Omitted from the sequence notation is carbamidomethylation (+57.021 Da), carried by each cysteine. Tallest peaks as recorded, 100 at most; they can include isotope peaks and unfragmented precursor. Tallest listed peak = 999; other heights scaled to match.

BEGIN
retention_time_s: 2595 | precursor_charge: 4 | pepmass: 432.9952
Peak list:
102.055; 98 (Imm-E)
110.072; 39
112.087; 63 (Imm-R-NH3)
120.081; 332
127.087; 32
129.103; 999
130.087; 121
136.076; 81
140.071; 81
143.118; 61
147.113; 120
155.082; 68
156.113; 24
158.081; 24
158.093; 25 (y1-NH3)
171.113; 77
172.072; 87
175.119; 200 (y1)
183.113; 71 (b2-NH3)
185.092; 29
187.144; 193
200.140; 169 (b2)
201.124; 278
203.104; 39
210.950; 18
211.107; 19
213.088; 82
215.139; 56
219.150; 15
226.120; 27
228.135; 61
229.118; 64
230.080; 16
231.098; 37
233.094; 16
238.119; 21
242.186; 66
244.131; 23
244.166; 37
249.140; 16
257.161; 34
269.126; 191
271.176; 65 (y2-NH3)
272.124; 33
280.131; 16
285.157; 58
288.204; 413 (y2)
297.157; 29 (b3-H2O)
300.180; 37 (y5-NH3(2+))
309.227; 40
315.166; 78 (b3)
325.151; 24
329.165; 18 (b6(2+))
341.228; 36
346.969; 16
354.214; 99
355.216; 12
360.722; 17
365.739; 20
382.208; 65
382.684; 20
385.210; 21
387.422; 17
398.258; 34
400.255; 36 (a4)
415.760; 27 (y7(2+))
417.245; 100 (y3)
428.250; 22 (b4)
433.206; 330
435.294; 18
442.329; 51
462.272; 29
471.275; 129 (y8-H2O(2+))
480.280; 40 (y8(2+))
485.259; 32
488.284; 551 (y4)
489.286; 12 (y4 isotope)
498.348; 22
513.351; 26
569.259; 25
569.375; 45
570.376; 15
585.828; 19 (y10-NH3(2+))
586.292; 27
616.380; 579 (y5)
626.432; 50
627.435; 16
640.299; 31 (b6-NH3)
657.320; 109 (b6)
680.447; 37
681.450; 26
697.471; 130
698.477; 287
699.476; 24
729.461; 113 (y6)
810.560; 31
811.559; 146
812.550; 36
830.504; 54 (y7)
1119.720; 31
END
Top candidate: AKDLNDIETLKAEIR (prob. 99%)
Modified residues: none
Formula: C74H129N21O26
Monoisotopic mass: 1727.9418 Da
Precursor mass error: +5.7 ppm
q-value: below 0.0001
Precursor neutral mass: 1727.952 Da

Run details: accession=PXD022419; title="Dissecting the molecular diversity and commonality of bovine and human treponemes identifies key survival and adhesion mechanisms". Protein digestion was performed with trypsin. Run on Q Exactive.